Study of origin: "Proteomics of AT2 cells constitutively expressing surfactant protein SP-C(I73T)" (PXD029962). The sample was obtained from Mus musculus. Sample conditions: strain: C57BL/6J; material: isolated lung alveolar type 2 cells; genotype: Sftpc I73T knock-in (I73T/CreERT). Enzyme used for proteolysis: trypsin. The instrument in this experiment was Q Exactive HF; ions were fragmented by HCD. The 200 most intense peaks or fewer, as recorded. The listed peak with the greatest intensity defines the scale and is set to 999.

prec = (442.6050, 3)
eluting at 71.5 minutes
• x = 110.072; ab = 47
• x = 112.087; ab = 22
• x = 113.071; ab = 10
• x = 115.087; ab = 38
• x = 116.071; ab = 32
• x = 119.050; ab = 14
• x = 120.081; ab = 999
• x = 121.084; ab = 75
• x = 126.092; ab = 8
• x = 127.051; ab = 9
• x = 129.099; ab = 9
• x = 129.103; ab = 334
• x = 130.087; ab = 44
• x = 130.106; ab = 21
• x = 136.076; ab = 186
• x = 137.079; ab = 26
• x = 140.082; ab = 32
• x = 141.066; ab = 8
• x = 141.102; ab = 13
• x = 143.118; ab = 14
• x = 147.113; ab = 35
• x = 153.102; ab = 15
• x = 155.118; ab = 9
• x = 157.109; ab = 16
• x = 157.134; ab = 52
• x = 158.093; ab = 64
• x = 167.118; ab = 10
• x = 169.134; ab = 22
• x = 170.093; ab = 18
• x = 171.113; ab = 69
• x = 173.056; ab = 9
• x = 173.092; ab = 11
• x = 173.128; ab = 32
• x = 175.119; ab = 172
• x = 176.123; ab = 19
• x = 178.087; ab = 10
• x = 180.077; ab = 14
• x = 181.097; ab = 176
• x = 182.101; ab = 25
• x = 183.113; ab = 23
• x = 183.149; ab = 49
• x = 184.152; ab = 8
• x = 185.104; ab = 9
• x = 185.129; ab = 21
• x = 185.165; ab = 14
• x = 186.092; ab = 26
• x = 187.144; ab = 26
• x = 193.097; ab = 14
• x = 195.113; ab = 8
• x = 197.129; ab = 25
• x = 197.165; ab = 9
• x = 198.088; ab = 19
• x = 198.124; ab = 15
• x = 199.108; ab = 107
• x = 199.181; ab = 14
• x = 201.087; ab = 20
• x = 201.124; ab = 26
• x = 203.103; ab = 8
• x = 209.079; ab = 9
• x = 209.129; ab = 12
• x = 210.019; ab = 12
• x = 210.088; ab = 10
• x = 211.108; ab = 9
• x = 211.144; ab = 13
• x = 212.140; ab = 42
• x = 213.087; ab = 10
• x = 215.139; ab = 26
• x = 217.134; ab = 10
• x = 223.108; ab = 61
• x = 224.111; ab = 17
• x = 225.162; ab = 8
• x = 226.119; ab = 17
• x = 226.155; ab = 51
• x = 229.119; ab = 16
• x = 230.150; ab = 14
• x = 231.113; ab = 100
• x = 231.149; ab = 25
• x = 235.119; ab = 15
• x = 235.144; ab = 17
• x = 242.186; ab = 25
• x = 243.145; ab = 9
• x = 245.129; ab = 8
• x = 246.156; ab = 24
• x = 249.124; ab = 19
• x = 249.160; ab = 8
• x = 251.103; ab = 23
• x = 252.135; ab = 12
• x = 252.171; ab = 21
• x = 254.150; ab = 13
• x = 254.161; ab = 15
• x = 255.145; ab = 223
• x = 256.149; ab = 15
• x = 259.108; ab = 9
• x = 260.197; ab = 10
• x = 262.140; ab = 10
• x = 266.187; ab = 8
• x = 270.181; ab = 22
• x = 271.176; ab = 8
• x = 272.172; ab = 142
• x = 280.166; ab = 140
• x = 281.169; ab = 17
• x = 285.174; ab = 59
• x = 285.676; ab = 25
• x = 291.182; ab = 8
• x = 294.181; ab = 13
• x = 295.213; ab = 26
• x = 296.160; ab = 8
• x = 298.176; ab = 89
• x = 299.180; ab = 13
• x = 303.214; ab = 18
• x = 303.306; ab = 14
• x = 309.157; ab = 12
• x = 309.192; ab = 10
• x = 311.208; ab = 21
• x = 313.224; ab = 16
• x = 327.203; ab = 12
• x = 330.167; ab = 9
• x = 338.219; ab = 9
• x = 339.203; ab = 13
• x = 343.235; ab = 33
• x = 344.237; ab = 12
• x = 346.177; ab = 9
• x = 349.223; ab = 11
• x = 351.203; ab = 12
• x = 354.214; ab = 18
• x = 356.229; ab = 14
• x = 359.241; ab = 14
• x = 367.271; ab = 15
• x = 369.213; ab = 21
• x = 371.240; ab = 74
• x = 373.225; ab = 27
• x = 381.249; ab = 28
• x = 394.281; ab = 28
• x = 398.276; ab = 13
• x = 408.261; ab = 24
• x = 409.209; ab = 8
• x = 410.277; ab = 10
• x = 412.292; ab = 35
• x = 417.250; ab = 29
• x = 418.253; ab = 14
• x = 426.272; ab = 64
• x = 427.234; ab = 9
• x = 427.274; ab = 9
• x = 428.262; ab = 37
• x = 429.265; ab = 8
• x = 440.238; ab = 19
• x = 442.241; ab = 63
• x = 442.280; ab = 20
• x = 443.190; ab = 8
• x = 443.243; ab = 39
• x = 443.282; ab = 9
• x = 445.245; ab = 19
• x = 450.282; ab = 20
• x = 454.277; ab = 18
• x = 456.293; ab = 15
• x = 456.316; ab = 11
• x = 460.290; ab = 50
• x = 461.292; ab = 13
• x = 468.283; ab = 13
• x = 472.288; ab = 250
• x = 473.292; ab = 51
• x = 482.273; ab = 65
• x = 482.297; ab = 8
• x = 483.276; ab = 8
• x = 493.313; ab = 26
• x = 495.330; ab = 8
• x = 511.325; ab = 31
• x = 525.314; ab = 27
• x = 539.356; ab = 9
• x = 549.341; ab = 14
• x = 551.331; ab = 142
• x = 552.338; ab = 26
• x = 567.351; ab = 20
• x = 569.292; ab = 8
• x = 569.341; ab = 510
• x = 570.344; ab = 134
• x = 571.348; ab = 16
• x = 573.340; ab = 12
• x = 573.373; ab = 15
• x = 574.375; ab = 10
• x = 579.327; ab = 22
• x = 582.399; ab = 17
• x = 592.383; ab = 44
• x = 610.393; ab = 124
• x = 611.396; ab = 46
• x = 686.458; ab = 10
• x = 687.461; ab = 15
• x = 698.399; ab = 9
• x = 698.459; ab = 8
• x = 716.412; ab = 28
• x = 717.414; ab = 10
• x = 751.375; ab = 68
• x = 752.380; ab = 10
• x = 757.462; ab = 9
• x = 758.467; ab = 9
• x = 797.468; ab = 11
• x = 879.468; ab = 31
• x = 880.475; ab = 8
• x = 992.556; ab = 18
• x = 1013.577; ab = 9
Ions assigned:
y1 175.119
y2 272.172
y3 371.240
y4 472.288
y5 569.341
y5^2+ 285.174
y6 716.412
y9 1013.577
b2 185.129
b3 313.224
b4 410.277
b5 511.325
b6 610.393
b7 757.462
y1-18 157.109
y1-17 158.093
y2-18 254.161
y2-17 255.145
y3-17 354.214
y4-18 454.277
y5-18 551.331
y6-18 698.399
y7-18 797.468
b2-18 167.118
b3-18 295.213
b4-17^2+ 197.129
b5-18 493.313
b6-18 592.383
a2 157.134
a6 582.399
PT-28 internal 171.113
TV-28 internal 173.128
PT-18 internal 181.097
TV-18 internal 183.113
PT internal 199.108
TV internal 201.124
FP-28 internal 217.134
KP internal 226.155
LK internal 242.186
FP internal 245.129
PTV-18 internal 280.166
PTV internal 298.176
KPT-18 internal 309.192
KPT internal 327.203
FPT internal 346.177
KPTV internal 426.272
PTVF internal 445.245
immonium R-17 112.087
immonium F 120.081
immonium F isotope 121.084
y1 isotope 176.123
PT-18 internal isotope 182.101
y2-17 isotope 256.149
PTV-18 internal isotope 281.169
y5^2+ isotope 285.676
PTV internal isotope 299.180
KPTV internal isotope 427.274
y4 isotope 473.292
y5-18 isotope 552.338
y5 isotope 570.344
y5 2nd isotope 571.348
b6 isotope 611.396
y6 isotope 717.414
b7 isotope 758.467
Ranked matches:
  ALKPTVFPTVPR, 99%
Modifications: none; Chemical formula: C63H104N16O15; Precursor mass error: +4.9 ppm; Share of listed intensity explained: 60%; Backbone bonds with an ion: 10 of 11; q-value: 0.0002; From protein: Long-chain-fatty-acid--CoA ligase 5 (Acsl5, Q8JZR0); Position in protein: 342-353; Organism: Mus musculus; Residues the ladder does not order: A1-L2